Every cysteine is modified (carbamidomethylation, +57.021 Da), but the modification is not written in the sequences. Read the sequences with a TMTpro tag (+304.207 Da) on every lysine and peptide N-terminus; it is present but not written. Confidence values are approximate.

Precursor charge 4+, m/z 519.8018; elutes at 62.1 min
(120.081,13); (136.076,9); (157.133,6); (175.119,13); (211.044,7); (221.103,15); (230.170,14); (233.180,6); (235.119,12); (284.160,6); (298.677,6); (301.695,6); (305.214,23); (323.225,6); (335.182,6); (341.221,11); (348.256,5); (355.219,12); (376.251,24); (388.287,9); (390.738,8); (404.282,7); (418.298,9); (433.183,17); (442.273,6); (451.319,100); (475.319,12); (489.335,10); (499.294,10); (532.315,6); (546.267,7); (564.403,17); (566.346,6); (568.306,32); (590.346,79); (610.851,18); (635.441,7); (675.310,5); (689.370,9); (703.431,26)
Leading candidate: AVDIPHM[+15.9949]DIEALK (prob. 0.90)
Elemental formula: C80[13C]14H156N18[15N]4O27S; Bonds covered: 7 of 12; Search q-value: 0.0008; Measured neutral mass: 2075.178 Da
Labelled peaks: 451.32 (y1 +K), 564.40 (y2 +L), 635.44 (y3 +A), 376.25 (b1 +A), 475.32 (b2 +V), 590.35 (b3 +D), 703.43 (b4 +I), 348.26 (a1), 235.12 (internal PH), 305.21 (cleaved tag)

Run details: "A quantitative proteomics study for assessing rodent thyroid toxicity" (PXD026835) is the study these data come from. The sample was taken from Rattus norvegicus. Protein cleavage by trypsin. Measured on Q Exactive HF (HCD).